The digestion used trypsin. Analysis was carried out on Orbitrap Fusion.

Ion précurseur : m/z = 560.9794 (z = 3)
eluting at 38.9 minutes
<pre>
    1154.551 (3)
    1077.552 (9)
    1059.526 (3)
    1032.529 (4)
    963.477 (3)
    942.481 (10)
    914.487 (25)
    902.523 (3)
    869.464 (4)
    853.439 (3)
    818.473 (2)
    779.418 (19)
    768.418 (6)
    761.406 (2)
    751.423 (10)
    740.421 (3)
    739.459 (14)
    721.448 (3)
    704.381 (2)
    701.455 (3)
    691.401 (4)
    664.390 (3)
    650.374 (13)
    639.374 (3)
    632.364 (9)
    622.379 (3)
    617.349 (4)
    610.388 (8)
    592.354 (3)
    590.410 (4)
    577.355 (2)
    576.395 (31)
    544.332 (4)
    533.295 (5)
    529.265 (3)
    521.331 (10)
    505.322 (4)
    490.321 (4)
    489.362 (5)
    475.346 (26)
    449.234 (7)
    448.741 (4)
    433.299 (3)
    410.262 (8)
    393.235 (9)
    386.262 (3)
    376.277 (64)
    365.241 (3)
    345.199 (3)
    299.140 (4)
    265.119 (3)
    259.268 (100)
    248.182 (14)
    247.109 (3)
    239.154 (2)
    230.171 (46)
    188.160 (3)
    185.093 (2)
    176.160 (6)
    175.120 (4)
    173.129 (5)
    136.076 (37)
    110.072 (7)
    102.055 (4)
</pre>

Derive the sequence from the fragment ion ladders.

The precursor's neutral mass is 1679.916 Da, given m/z 560.9794 and charge 3+.

Take water plus a proton (19.018) as the start and read the y series from the C-terminus:
y1 376.277: +357.259 = K(+229.16)
y2 475.346: +99.069 = V
y3 576.395: +101.049 = T
y4 739.459: +163.064 = Y
y5 902.523: +163.064 = Y
Step from the last y ion to MH+: 778.40 = a gap, not read here

b ions in order from the N-terminus, measured from a proton (1.007):
b2 521.331: +520.324 = tentatively K(+229.16) + Y, order unknown
b3 650.374: +129.043 = E
b4 779.418: +129.044 = E
b5 942.481: +163.063 = Y

That gives {520.324}EEYYTVK[+229.1629]; these steps do not settle the rest.

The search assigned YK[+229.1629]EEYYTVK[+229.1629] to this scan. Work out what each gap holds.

The gap of 520.324 is YK[+229.1629], calculated 520.321.
Total: 1679.918 Da calculated, 1679.916 Da from the precursor.

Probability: 0.99
Peak labels: immonium E (102.055) | immonium Y (136.076) | whole tag (230.171) | y1 (376.277) | y2 (475.346) | b2 (521.331) | y3 (576.395) | a3 (622.379) | b3-H2O (632.364) | b3 (650.374) | y4-H2O (721.448) | y4 (739.459) | a4 (751.423) | b4-H2O (761.406) | b4 (779.418) | y5 (902.523) | a5 (914.487) | b5 (942.481)